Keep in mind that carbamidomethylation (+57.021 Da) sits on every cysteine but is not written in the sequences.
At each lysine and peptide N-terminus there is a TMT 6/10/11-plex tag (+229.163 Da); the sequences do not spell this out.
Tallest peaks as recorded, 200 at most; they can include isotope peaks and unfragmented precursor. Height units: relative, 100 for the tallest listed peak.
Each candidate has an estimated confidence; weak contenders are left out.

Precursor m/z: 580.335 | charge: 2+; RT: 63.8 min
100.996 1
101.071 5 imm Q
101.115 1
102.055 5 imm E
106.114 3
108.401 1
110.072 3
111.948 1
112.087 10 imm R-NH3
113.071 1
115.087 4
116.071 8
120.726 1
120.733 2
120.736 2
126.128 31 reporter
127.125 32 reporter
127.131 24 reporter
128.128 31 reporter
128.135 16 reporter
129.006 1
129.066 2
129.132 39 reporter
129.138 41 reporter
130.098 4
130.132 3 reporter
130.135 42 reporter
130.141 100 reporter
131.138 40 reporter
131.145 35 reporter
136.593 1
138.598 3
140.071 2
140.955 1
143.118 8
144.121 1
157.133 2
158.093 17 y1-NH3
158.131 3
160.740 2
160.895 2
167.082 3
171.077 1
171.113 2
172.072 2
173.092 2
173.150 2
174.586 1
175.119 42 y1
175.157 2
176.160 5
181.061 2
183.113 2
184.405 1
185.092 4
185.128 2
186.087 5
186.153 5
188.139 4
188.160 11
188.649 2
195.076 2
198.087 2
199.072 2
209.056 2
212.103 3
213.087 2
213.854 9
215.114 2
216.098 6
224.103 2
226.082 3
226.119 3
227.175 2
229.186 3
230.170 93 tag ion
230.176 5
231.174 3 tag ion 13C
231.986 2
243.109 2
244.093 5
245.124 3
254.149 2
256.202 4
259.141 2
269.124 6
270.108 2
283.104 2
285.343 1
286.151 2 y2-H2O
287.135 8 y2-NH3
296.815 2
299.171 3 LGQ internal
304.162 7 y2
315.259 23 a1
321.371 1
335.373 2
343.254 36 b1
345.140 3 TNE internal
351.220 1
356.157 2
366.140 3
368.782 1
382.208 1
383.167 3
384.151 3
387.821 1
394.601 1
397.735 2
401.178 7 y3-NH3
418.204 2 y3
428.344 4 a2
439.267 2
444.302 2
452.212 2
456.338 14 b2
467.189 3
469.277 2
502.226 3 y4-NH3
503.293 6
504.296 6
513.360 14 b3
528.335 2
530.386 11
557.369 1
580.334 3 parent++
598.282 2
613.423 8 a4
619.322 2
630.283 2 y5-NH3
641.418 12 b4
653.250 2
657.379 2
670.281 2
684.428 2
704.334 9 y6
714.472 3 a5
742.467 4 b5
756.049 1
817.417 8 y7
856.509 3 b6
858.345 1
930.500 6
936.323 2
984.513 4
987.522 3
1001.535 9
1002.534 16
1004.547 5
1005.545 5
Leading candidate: LLGQTNER, probability 0.99
PTMs: only the fixed ones
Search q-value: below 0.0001
Neutral mass: 1158.655 Da
Order not fixed by the main ion series: none

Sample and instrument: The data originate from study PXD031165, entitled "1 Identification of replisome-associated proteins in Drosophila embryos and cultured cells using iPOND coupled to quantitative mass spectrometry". Sample from Drosophila melanogaster. The sample: material: whole embryos; time: 3-5 h after egg laying (post-MZT); extract: iPOND streptavidin pull-down of EdU-labelled nascent chromatin; multiplexed conditions: EdU pulse and thymidine chase replicates. For digestion, trypsin was used. Fragmentation mode: HCD.